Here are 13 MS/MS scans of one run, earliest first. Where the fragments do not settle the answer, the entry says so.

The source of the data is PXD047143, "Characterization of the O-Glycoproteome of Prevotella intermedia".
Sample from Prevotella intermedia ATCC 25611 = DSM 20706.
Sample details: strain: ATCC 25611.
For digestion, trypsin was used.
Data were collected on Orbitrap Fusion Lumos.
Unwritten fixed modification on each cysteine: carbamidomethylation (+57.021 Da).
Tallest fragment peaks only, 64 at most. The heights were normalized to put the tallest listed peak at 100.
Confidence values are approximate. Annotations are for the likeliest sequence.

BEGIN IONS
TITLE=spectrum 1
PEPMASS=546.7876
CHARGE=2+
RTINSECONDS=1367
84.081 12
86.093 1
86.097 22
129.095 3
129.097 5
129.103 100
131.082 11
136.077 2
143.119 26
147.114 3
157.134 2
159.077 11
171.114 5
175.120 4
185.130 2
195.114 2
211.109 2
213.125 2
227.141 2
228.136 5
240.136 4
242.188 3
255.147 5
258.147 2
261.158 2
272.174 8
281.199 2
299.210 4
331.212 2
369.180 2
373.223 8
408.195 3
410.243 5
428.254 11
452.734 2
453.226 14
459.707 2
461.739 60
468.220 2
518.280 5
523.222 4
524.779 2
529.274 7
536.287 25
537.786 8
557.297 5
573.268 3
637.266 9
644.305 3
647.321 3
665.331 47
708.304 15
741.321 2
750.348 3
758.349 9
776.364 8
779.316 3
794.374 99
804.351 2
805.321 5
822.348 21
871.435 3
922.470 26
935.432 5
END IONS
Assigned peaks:
175.120,y1
272.174,y2
373.223,y3
536.287,y4
665.331,y5
794.374,y6
922.470,y7
461.739,y7²⁺
518.280,y8²⁺
171.114,b2
299.210,b3
428.254,b4
557.297,b5
255.147,y2-NH3
647.321,y5-H2O
776.364,y6-H2O
452.734,y7-H2O²⁺
453.226,y7-NH3²⁺
281.199,b3-H2O
410.243,b4-H2O
143.119,a2
537.786,p-H2O²⁺
240.136,internal KE-H2O
242.188,internal LK
258.147,internal KE
84.081,immonium K-NH3
86.097,immonium L/I
136.077,immonium Y
Ranked matches:
* GLKEEYTPR	99%
Likely also present: SALNANDM(ox)NK, charge 2, m/z 547.25; its peaks: y1 147.114, b2 159.077, y2 261.158, y3 408.195, y4 523.222, y5 637.266, y6 708.304, y7 822.348, y8 935.432

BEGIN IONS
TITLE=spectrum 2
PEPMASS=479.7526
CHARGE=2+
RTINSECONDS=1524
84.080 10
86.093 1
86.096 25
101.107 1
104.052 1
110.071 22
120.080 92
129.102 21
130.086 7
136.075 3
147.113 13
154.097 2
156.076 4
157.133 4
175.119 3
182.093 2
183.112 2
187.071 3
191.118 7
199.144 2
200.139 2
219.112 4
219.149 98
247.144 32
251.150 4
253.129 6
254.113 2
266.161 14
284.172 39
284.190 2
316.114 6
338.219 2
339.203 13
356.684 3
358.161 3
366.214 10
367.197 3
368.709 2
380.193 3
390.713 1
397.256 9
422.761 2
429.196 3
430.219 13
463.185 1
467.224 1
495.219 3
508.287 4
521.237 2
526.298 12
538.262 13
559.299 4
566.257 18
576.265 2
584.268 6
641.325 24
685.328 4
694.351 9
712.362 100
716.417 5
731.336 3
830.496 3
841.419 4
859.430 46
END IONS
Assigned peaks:
147.113,y1
284.172,y2
397.256,y3
526.298,y4
641.325,y5
712.362,y6
356.684,y6²⁺
859.430,y7
430.219,y7²⁺
247.144,b2
129.102,y1-H2O
130.086,y1-NH3
266.161,y2-H2O
508.287,y4-H2O
694.351,y6-H2O
841.419,y7-H2O
219.149,a2
187.071,internal AD
191.118,internal FA-CO
219.112,internal FA
251.150,internal LH
316.114,internal ADE
358.161,internal DEL
380.193,internal ELH
429.196,internal ADEL
463.185,internal FADE
495.219,internal DELH
84.080,immonium K-NH3
86.096,immonium L/I
101.107,immonium K
110.071,immonium H
120.080,immonium F
Ranked matches:
* VFADELHK	99%

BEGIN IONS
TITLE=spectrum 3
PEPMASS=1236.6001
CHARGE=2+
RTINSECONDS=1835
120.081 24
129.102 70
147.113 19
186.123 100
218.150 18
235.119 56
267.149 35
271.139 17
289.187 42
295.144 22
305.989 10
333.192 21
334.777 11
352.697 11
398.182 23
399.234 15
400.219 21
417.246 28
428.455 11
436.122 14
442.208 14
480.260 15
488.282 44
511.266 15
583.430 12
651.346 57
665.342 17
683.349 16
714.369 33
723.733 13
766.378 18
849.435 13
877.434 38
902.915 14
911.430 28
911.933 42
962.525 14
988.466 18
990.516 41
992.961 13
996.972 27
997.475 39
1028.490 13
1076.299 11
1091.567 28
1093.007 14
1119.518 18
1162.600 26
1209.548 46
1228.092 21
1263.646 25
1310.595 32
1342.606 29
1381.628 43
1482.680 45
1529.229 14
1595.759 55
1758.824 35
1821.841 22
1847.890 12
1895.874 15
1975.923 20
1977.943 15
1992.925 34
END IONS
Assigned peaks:
147.113,y1
218.150,y2
289.187,y3
417.246,y4
488.282,y5
651.346,y6
766.378,y7
1209.548,y12
1310.595,y13
1381.628,y14
1482.680,y15
1595.759,y16
1758.824,y17
1895.874,y18
1992.925,y19
996.972,y19²⁺
295.144,b2
480.260,b4
714.369,b6
877.434,b7
990.516,b8
1091.567,b9
1162.600,b10
1263.646,b11
1821.841,b17
911.430,b17²⁺
992.961,b18²⁺
129.102,y1-H2O
399.234,y4-H2O
400.219,y4-NH3
1975.923,y19-NH3
988.466,y19-NH3²⁺
902.915,b17-NH3²⁺
1119.518,b21-NH3²⁺
267.149,a2
849.435,a7
962.525,a8
1228.092,p-NH3²⁺
186.123,internal GK
235.119,internal PH
271.139,internal AQA
333.192,internal FGK
398.182,internal PHY
511.266,internal PHYL
683.349,internal PHYLTA
120.081,immonium F
911.933,b17²⁺ 13C
997.475,y19²⁺ 13C
Ranked matches:
* FFGKPHYLTATGGNNTDYAQAAK	99%

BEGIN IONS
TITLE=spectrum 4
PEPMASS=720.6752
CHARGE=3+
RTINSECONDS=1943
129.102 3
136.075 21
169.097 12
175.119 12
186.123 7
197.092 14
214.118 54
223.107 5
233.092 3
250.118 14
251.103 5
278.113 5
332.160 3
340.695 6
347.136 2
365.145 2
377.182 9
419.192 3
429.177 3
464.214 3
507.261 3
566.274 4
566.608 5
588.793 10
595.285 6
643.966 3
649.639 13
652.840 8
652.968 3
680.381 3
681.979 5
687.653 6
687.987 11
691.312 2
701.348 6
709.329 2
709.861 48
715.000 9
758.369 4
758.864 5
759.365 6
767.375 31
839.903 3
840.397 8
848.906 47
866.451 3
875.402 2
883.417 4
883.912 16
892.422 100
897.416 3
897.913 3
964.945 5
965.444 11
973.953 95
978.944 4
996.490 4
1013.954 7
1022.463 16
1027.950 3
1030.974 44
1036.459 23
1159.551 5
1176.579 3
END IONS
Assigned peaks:
175.119,y1
680.381,y5
340.695,y5²⁺
866.451,y7
507.261,y8²⁺
1176.579,y9
588.793,y9²⁺
652.840,y10²⁺
709.861,y11²⁺
767.375,y12²⁺
848.906,y13²⁺
892.422,y14²⁺
595.285,y14³⁺
973.953,y15²⁺
649.639,y15³⁺
1030.974,y16²⁺
687.653,y16³⁺
214.118,b2
377.182,b3
464.214,b4
996.490,y8-NH3
1159.551,y9-NH3
701.348,y11-NH3²⁺
758.369,y12-H2O²⁺
758.864,y12-NH3²⁺
839.903,y13-H2O²⁺
840.397,y13-NH3²⁺
883.417,y14-H2O²⁺
883.912,y14-NH3²⁺
964.945,y15-H2O²⁺
965.444,y15-NH3²⁺
1022.463,y16-NH3²⁺
197.092,b2-NH3
186.123,a2
715.000,p-NH3³⁺
223.107,internal YS-CO
233.092,internal YS-H2O
250.118,internal NY-CO
251.103,internal YS
278.113,internal NY
347.136,internal NYS-H2O
365.145,internal NYS
136.075,immonium Y
687.987,y16³⁺ 13C
759.365,y12-NH3²⁺ 13C
Ranked matches:
* VNYSYDNKYFGEVSYRR	99%

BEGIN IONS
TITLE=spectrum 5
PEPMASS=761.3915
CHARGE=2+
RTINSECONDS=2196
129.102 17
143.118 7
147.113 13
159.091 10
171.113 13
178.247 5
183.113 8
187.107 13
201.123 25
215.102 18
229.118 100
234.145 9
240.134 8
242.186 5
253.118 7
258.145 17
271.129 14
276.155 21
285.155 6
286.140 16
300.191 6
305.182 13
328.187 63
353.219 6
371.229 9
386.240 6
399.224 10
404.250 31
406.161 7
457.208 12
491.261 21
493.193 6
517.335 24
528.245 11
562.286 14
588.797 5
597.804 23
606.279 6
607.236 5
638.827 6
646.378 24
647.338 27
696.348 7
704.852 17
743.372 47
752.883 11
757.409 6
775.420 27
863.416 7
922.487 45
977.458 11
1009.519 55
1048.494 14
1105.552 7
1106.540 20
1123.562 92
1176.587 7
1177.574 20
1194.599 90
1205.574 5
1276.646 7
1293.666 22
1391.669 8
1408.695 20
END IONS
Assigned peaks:
147.113,y1
276.155,y2
404.250,y3
517.335,y4
646.378,y5
775.420,y6
922.487,y7
1009.519,y8
1123.562,y9
562.286,y9²⁺
1194.599,y10
597.804,y10²⁺
1293.666,y11
647.338,y11²⁺
1408.695,y12
704.852,y12²⁺
229.118,b2
328.187,b3
399.224,b4
129.102,y1-H2O
258.145,y2-H2O
386.240,y3-H2O
757.409,y6-H2O
1105.552,y9-H2O
1106.540,y9-NH3
1176.587,y10-H2O
1177.574,y10-NH3
588.797,y10-H2O²⁺
1276.646,y11-NH3
638.827,y11-NH3²⁺
1391.669,y12-NH3
201.123,a2
300.191,a3
371.229,a4
752.883,p-NH3²⁺
143.118,internal VA-CO
171.113,internal VA
187.107,internal DV-CO
215.102,internal DV
242.186,internal LK
285.155,internal VAN
286.140,internal DVA
406.161,internal FEE
493.193,internal SFEE
Ranked matches:
* IDVANSFEELKEK	99%

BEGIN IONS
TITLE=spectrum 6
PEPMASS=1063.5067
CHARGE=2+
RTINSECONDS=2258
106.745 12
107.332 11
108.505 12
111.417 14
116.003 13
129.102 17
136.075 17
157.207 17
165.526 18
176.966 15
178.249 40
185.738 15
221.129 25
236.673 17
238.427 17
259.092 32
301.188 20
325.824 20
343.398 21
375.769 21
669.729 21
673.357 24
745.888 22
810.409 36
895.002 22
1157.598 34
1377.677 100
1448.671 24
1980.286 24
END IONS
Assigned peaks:
301.188,y3
673.357,y6
810.409,y7
1157.598,y10
1377.677,y12
745.888,y13²⁺
129.102,y1-H2O
221.129,a2
259.092,internal EE
136.075,immonium Y
Ranked matches:
* TFEEEIGYYALHKEDGPK	90%

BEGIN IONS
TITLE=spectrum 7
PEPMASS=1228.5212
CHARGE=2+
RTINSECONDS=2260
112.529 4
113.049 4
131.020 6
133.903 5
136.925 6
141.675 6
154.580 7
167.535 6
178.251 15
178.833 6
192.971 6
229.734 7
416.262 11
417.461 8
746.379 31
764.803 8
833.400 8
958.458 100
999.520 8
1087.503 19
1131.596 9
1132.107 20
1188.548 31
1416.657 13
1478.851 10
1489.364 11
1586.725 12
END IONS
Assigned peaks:
416.262,y3
746.379,y7
958.458,y9
1087.503,y10
1188.548,y11
1416.657,y13
Ranked matches:
* ICNGETM(ox)SMDLTEPDAGSDLQR	55%
* ICNGETMSM(ox)DLTEPDAGSDLQR	35%

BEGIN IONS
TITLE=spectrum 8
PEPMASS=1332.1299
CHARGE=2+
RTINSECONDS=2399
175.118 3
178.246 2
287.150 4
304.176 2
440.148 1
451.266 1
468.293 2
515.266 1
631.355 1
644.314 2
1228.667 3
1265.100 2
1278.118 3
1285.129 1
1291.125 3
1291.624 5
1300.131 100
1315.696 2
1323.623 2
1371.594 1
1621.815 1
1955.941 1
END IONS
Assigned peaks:
175.118,y1
304.176,b2
515.266,b4
644.314,b5
468.293,y4-CH4SO
631.355,y5-CH4SO
1621.815,y15-CH4SO
1955.941,y18-CH4SO
287.150,b2-NH3
1300.131,p-CH4SO²⁺
1323.623,p-NH3²⁺
Ranked matches:
* FRPNEGNYYESPIATASAYPLM(ox)R	60%

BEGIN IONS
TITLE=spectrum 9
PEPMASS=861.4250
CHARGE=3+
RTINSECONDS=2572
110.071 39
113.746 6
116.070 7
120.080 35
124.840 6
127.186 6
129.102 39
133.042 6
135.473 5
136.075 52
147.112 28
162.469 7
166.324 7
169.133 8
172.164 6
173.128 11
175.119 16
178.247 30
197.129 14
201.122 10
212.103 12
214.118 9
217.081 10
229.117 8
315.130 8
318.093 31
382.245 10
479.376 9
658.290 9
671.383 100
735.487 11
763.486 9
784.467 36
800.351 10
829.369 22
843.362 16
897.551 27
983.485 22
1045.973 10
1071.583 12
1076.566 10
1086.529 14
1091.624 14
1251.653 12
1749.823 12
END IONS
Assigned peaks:
175.119,y1
671.383,y7
784.467,y8
897.551,y9
1091.624,y11
1251.653,y12
318.093,b3
843.362,b15²⁺
110.071,immonium H
133.042,immonium C(cam)
Ranked matches:
* SDDLEGMKENVICGHLIPAGTGLR	90%

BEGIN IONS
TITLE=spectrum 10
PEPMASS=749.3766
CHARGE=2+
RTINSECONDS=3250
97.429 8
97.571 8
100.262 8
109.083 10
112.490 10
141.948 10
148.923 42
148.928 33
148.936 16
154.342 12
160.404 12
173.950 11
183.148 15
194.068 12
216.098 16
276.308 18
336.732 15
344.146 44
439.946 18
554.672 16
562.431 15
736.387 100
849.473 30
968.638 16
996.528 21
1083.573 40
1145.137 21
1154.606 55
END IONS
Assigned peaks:
736.387,y6
849.473,y7
1083.573,y9
1154.606,y10
344.146,b3
Ranked matches:
* DDIASFLPSYLEK	90%

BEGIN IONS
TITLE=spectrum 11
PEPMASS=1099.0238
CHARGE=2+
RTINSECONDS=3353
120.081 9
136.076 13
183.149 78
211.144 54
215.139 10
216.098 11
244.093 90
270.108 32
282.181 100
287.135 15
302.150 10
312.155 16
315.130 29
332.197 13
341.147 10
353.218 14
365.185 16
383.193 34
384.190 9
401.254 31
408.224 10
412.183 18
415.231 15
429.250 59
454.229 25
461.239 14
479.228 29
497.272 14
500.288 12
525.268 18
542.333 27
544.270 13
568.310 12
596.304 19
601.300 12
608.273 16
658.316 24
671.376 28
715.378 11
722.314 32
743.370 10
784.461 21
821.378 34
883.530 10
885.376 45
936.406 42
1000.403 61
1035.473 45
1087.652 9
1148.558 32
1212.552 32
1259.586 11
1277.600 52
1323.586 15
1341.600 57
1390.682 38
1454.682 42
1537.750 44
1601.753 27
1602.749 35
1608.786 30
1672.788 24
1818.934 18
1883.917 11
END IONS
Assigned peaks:
365.185,y3
479.228,y4
608.273,y5
722.314,y6
885.376,y7
1000.403,y8
1212.552,y10
1341.600,y11
1454.682,y12
1601.753,y13
1672.788,y14
244.093,b3
315.130,b4
412.183,b5
525.268,b6
596.304,b7
743.370,b8
415.231,y4-CH4SO
544.270,y5-CH4SO
658.316,y6-CH4SO
821.378,y7-CH4SO
936.406,y8-CH4SO
1035.473,y9-CH4SO
1148.558,y10-CH4SO
1277.600,y11-CH4SO
1323.586,y11-H2O
1390.682,y12-CH4SO
1537.750,y13-CH4SO
1608.786,y14-CH4SO
1818.934,y16-CH4SO
216.098,a3
287.135,a4
384.190,a5
497.272,a6
568.310,a7
715.378,a8
282.181,internal API
332.197,internal IAF
353.218,internal AAPI
429.250,internal PIAF
461.239,internal AFIE
542.333,internal PIAFI
671.376,internal PIAFIE
120.081,immonium F
136.076,immonium Y
1602.749,y13 13C
Ranked matches:
* GDAAPIAFIELVDYNENM(ox)AK	99%

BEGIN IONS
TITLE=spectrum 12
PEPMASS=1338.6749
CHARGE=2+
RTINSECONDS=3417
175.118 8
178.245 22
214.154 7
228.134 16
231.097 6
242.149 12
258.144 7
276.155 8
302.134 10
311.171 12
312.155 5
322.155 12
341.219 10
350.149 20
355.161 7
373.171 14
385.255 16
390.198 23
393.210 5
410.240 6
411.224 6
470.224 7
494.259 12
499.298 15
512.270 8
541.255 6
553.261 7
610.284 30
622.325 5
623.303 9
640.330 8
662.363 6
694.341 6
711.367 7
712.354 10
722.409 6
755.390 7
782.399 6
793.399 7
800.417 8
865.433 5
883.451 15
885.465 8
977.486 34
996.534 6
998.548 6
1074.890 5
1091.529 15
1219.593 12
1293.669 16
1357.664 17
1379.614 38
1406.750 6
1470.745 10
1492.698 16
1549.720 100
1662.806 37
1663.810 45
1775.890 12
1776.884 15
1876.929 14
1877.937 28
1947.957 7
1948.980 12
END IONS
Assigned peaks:
175.118,y1
385.255,y3
499.298,y4
662.363,y5
793.399,y6
977.486,y8
1091.529,y9
1219.593,y10
1379.614,y11
1492.698,y12
1549.720,y13
1662.806,y14
1775.890,y15
1876.929,y16
1947.957,y17
242.149,b2
800.417,b8
311.171,b3-H2O
312.155,b3-NH3
410.240,b4-H2O
411.224,b4-NH3
512.270,b5-NH3
640.330,b6-H2O
711.367,b7-H2O
712.354,b7-NH3
782.399,b8-H2O
883.451,b9-H2O
996.534,b10-H2O
214.154,a2
231.097,internal TE
302.134,internal TEA
373.171,internal TEAA
1663.810,y14 13C
1776.884,y15 13C
1877.937,y16 13C
Ranked matches:
* QLSVTEAATLIGLCQNPSMYNPLR	99%

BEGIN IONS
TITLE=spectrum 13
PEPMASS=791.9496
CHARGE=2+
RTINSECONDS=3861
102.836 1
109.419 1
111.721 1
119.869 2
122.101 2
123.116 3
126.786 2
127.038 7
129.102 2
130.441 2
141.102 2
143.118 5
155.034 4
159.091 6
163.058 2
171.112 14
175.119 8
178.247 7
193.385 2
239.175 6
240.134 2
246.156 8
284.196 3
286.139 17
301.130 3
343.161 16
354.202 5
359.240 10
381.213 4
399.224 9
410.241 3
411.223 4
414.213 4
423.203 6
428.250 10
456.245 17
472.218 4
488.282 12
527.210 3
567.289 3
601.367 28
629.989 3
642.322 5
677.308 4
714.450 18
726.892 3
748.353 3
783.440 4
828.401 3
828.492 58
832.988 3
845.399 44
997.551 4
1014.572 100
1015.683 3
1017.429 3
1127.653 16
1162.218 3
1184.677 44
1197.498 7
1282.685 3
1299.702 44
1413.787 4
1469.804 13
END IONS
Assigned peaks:
175.119,y1
246.156,y2
359.240,y3
488.282,y4
601.367,y5
714.450,y6
828.492,y7
1014.572,y8
1127.653,y9
1184.677,y10
1299.702,y11
1469.804,y13
171.112,b2
284.196,b3
399.224,b4
456.245,b5
997.551,y8-NH3
1282.685,y11-NH3
726.892,y13-NH3²⁺
381.213,b4-H2O
143.118,a2
428.250,a5
783.440,p-NH3²⁺
286.139,internal GID
301.130,internal WN
343.161,internal GIDG
414.213,internal LWN
472.218,internal DGLW
159.091,immonium W
Ranked matches:
* IGIDGLWNILEIAR	99%